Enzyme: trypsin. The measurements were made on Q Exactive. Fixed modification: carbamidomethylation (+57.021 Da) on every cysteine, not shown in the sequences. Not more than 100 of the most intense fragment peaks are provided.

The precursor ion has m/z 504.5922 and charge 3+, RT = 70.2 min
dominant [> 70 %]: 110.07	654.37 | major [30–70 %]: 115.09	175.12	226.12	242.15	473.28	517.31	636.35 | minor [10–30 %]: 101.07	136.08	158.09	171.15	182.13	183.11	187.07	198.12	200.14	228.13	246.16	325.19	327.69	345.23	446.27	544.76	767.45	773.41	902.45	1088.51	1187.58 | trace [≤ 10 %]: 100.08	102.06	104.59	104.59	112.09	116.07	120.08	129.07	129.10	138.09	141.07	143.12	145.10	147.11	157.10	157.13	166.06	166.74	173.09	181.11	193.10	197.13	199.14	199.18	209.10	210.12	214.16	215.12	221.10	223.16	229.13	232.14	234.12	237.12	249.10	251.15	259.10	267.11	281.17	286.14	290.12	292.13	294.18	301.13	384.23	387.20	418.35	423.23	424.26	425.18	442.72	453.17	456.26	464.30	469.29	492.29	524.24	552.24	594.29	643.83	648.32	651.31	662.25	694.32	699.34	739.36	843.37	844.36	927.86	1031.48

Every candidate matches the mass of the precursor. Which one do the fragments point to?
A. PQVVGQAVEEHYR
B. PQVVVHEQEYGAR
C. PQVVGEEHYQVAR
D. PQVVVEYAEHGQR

Best fit: C
The counts of b and y ions that match are 10 for A, 10 for B, 18 for C and 9 for D.

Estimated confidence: secure
Assignments: 101.07 -> immonium Q | 102.06 -> immonium E | 110.07 -> immonium H | 112.09 -> immonium R-17 | 129.10 -> int(VG-28) | 136.08 -> immonium Y | 157.10 -> int(VG) | 158.09 -> y1-17 | 171.15 -> int(VV-28) | 175.12 -> y1 | 187.07 -> int(GE) | 198.12 -> a2 | 199.14 -> int(VV) | 200.14 -> int(QV-28) | 226.12 -> b2 | 228.13 -> int(QV) | 229.13 -> y2-17 | 246.16 -> y2 | 249.10 -> int(EH-18) | 259.10 -> int(EE) | 267.11 -> int(EH) | 286.14 -> int(VGE) | 292.13 -> int(YQ) | 325.19 -> b3 | 345.23 -> y3 | 387.20 -> y6(2+) | 424.26 -> b4 | 442.72 -> y7-18(2+) | 453.17 -> int(GEEH) | 456.26 -> y4-17 | 473.28 -> y4 | 544.76 -> y9(2+) | 594.29 -> y10(2+) | 636.35 -> y5 | 643.83 -> y11(2+) | 699.34 -> y12-17(2+) | 739.36 -> b7 | 773.41 -> y6 | 902.45 -> y7 | 1031.48 -> y8 | 1088.51 -> y9 | 1187.58 -> y10